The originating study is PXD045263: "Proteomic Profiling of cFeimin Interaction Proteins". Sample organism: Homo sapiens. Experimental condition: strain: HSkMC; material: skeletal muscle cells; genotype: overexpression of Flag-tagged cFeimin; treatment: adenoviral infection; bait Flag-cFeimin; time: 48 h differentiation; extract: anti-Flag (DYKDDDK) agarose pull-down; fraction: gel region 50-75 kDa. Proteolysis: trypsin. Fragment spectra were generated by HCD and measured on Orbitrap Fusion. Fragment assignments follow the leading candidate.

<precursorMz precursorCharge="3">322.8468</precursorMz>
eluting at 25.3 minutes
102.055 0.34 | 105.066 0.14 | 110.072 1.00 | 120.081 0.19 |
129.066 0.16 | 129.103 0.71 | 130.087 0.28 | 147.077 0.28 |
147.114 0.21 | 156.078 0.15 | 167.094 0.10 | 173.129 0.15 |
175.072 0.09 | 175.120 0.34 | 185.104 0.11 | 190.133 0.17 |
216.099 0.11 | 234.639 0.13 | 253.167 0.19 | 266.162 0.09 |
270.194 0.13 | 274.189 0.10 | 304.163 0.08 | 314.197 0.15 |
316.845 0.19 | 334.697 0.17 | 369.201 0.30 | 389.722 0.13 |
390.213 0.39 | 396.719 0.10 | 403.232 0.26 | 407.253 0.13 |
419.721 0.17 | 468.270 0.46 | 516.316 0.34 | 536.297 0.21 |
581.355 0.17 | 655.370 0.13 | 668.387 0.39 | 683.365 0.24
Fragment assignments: y1 (147.114) | b2 (270.194) | b3 (407.253) | b4 (536.297) | b5 (683.365) | y1-18 (129.103) | y1-17 (130.087) | y2-18 (266.162) | b2-17 (253.167) | a5 (655.370) | p-18^3 (316.845) | imm. E (102.055) | imm. H (110.072) | imm. F (120.081)
Match: LRHEFHK
Match probability: 99%
PTMs: none | Monoisotopic mass: 965.5195 Da | Mass error: -1.0 ppm | Explained intensity: 44% | Backbone bonds with an ion: 5 of 6 | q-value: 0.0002 | Protein's organism: Homo sapiens | Observed mass: 965.519 Da | Residues the ladder does not order: L1-R2